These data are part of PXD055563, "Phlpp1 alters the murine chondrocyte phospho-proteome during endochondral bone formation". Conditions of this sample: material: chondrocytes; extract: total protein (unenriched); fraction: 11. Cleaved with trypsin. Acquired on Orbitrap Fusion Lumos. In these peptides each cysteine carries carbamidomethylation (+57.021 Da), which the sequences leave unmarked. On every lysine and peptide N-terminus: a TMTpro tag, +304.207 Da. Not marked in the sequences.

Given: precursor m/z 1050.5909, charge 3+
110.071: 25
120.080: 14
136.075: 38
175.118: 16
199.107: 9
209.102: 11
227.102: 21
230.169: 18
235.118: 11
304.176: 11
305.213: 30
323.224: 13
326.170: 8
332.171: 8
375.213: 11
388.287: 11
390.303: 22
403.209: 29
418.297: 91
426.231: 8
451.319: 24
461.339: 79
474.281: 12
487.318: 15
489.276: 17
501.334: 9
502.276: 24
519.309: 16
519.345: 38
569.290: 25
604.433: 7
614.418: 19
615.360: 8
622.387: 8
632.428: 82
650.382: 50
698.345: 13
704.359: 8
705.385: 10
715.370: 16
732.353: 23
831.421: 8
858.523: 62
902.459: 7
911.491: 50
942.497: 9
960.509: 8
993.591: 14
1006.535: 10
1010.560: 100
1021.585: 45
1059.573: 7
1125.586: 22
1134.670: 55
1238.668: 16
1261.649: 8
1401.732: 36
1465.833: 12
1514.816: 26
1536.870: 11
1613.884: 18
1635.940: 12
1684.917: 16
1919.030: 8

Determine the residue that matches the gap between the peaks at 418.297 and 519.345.
The two peaks differ by 101.048; this matches threonine (T), residue mass 101.048.

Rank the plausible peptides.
{"LTLPEYLPPHAVIYIDVPVPEVQSR": 0.99}

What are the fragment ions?
110.071 [immonium H]; 136.075 [immonium Y]; 175.118 [y1]; 199.107 [int. PE-28]; 209.102 [int. HA]; 227.102 [int. PE]; 235.118 [int. PH]; 305.213 [tag ion]; 326.170 [int. VPE]; 332.171 [int. PPH]; 390.303 [a1]; 403.209 [int. PPHA]; 418.297 [b1]; 489.276 [y4]; 501.334 [b2-18]; 502.276 [int. PPHAV]; 519.345 [b2]; 604.433 [a3]; 614.418 [b3-18]; 615.360 [int. PPHAVI]; 632.428 [b3]; 698.345 [y6-17]; 715.370 [y6]; 858.523 [b5]; 911.491 [y8]; 993.591 [a6]; 1010.560 [y9]; 1021.585 [b6]; 1125.586 [y10]; 1134.670 [b7]; 1238.668 [y11]; 1401.732 [y12]; 1465.833 [b10]; 1514.816 [y13]; 1536.870 [b11]; 1613.884 [y14]; 1635.940 [b12]; 1684.917 [y15]; 1919.030 [y17]